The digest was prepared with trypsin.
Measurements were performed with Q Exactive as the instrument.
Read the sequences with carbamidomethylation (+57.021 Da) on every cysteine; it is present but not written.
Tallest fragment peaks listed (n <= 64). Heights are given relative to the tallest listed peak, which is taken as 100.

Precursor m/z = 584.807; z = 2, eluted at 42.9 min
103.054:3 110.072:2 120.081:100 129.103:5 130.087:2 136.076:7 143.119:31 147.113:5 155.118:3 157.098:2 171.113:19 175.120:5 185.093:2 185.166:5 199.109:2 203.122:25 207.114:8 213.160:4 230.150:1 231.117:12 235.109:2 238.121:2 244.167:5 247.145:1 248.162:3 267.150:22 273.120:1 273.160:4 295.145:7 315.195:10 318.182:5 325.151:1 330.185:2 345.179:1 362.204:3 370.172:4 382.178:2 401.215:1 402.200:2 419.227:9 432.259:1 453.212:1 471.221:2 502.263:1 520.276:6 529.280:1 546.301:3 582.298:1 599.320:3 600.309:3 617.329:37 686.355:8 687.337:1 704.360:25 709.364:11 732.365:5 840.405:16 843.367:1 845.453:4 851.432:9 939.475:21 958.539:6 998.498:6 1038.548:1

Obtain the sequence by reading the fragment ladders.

Converting the precursor at m/z 584.807 (2+) to neutral mass gives 1167.599 Da.

The y-ion series, read from the C-terminus, with a start of 19.018 (water plus a proton):
y1 147.113: +128.095 = K
y2 248.162: +101.049 = T
y3 362.204: +114.042 = N
y4 419.227: +57.023 = G
y5 520.276: +101.049 = T
y6 617.329: +97.053 = P
y7 704.360: +87.031 = S
y8 851.432: +147.072 = F
y9 998.498: +147.066 = F
From the final y ion to the full peptide (MH+): 170.11 = a gap that could be A + V, or G + L/I

b ladder, read from the N-terminal end, beginning with a proton (1.007):
b2 171.113: +170.106 = a gap that could be A + V, or G + L/I
b3 318.182: +147.069 = F

What the steps support is (170.106 Da)FFSPTGNTK; they leave the rest open.

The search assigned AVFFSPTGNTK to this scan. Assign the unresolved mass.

Gap 170.106 -> AV (170.106)
Whole peptide: calculated 1167.592 Da, measured 1167.599.

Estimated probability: 0.99
Peak assignments:
- y1, 147.113
- y2, 248.162
- y3, 362.204
- y4, 419.227
- y5, 520.276
- y6, 617.329
- y7, 704.360
- y8, 851.432
- y9, 998.498
- b2, 171.113
- b3, 318.182
- y1-H2O, 129.103
- y1-NH3, 130.087
- y2-H2O, 230.150
- y3-NH3, 345.179
- y4-H2O, 401.215
- y4-NH3, 402.200
- y5-H2O, 502.263
- y6-H2O, 599.320
- y7-H2O, 686.355
- y7-NH3, 687.337
- a2, 143.119
- int SP-CO, 157.098
- int SP, 185.093
- int PT, 199.109
- int FS-CO, 207.114
- int FS, 235.109
- int VF, 247.145
- int FF-CO, 267.150
- int TGN, 273.120
- int FF, 295.145
- int PTGN, 370.172
- int FFS, 382.178
- int PTGNT, 471.221
- immonium F, 120.081